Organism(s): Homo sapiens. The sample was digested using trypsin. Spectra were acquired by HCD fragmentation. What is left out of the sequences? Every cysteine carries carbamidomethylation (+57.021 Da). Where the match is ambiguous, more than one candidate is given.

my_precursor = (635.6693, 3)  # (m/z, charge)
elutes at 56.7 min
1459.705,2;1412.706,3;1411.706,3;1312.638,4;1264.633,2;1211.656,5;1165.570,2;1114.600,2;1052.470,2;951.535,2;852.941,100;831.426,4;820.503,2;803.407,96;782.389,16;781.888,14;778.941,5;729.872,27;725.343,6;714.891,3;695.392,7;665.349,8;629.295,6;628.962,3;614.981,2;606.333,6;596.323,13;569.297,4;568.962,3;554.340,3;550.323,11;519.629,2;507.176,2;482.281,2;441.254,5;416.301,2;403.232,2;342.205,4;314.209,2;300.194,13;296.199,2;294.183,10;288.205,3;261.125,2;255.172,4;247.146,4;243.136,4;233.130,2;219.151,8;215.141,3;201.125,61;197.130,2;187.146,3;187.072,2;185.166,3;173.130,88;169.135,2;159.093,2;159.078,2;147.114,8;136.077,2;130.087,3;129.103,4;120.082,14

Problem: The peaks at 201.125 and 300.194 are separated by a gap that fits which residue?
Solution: Difference 99.069, in line with valine (V) (residue mass 99.068).

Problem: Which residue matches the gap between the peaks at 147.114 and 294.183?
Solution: Gap 147.069: phenylalanine (F), residue mass 147.068.

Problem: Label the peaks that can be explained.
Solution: 147.11: y1 | 294.18: y2 | 441.25: y3 | 554.34: y4 | 550.32: y8^2 | 665.35: y10^2 | 729.87: y11^2 | 803.41: y12^2 | 852.94: y13^2 | 568.96: y13^3 | 201.13: b2 | 300.19: b3 | 129.10: y1-H2O | 130.09: y1-NH3 | 173.13: a2 | 215.14: internal EI-CO | 219.15: internal VF-CO | 243.14: internal EI | 247.15: internal VF | 507.18: internal FEDD | 120.08: imm(F) | 569.30: y13^3 13C

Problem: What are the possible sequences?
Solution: SLVFEDDLRFEIFFK, firm